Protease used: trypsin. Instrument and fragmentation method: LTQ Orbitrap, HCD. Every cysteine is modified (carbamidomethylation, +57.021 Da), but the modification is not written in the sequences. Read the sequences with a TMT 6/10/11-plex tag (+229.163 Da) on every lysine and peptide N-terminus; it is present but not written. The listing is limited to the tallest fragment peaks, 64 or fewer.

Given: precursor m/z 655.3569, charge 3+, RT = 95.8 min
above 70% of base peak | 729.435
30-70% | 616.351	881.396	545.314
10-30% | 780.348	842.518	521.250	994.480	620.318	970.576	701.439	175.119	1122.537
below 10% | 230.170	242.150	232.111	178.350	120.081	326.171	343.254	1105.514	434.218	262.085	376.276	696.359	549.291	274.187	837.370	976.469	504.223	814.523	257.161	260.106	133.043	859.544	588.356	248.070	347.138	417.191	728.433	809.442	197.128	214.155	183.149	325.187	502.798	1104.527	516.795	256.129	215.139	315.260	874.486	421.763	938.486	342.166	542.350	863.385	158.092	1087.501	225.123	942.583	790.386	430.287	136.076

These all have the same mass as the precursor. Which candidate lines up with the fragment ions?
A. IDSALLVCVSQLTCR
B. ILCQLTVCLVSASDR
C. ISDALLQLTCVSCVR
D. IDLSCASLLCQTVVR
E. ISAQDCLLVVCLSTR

Option C, ISDALLQLTCVSCVR.

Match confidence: 0.90
Ion assignments: 175.119 [y1], 274.187 [y2], 434.218 [y3], 521.250 [y4], 620.318 [y5], 780.348 [y6], 881.396 [y7], 994.480 [y8], 1122.537 [y9], 343.254 [b1], 430.287 [b2], 545.314 [b3], 616.351 [b4], 729.435 [b5], 842.518 [b6], 970.576 [b7], 158.092 [y1-NH3], 257.161 [y2-NH3], 417.191 [y3-NH3], 504.223 [y4-NH3], 863.385 [y7-H2O], 976.469 [y8-H2O], 1104.527 [y9-H2O], 1105.514 [y9-NH3], 315.260 [a1], 588.356 [a4], 701.439 [a5], 814.523 [a6], 942.583 [a7], 197.128 [internal LT-H2O], 214.155 [internal LQ-CO], 215.139 [internal LT], 232.111 [internal CV-CO], 242.150 [internal LQ], 248.070 [internal SC], 260.106 [internal CV], 262.085 [internal TC], 347.138 [internal CVS], 133.043 [C(cam) immonium], 230.170 [whole tag]